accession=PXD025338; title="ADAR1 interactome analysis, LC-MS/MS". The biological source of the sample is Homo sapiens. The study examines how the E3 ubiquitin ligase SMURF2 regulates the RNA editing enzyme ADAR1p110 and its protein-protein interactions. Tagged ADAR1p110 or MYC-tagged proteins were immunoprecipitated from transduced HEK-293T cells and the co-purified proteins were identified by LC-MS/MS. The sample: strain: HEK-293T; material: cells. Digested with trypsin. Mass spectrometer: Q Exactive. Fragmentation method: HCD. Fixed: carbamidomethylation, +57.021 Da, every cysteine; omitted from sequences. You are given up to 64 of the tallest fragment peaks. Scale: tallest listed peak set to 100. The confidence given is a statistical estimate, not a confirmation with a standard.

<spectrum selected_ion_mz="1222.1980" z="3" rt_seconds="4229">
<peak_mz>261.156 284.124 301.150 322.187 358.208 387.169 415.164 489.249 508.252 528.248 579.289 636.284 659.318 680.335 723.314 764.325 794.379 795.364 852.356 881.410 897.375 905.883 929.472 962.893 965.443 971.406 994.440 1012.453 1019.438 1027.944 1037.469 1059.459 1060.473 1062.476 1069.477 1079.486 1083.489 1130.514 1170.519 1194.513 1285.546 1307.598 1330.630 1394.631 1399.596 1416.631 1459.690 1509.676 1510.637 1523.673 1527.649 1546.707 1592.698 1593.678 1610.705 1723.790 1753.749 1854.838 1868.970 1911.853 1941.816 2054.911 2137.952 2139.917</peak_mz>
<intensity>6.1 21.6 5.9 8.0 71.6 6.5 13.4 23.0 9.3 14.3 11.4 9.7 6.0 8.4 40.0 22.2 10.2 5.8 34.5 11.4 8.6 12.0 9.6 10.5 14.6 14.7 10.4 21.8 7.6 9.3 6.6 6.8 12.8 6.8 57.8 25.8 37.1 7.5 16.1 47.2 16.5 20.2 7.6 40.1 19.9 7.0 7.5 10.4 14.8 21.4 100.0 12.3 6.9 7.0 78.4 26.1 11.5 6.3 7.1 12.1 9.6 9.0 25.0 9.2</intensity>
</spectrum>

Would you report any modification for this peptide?
Yes. What should be reported: oxidation on M30.

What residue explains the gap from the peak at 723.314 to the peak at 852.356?
Difference 129.042, in line with glutamate (E) (residue mass 129.043).

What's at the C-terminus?
Lysine (K).

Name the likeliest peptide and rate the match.
ALHGEATNSMASDNQPEGMISESLDNLESM(+15.99)MPNK
Confidence in the match: very high

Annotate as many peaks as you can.
261.156 -> y2, 284.124 -> PEG internal, 322.187 -> b3, 358.208 -> y3, 415.164 -> PEGM internal, 489.249 -> y4, 508.252 -> b5, 528.248 -> PEGMI internal, 579.289 -> b6, 636.284 -> y5, 659.318 -> y6-CH4SO, 680.335 -> b7, 723.314 -> y6, 764.325 -> b15++, 794.379 -> b8, 852.356 -> y7, 881.410 -> b9, 897.375 -> b18-NH3++, 905.883 -> b18++, 962.893 -> b19-NH3++, 965.443 -> y8, 971.406 -> b19++, 994.440 -> b10-H2O, 1012.453 -> b10, 1019.438 -> b20-NH3++, 1027.944 -> b20++, 1060.473 -> y19-H2O++, 1069.477 -> y19++, 1079.486 -> y9, 1083.489 -> b11, 1130.514 -> y10-CH4SO, 1170.519 -> b12, 1194.513 -> y10, 1285.546 -> b13, 1307.598 -> y11, 1330.630 -> y12-CH4SO, 1394.631 -> y12, 1399.596 -> b14, 1523.673 -> y13, 1527.649 -> b15, 1546.707 -> y14-CH4SO, 1592.698 -> y14-H2O, 1593.678 -> y14-NH3, 1610.705 -> y14, 1723.790 -> y15, 1753.749 -> b17, 1854.838 -> y16, 1911.853 -> y17, 1941.816 -> b19, 2137.952 -> y19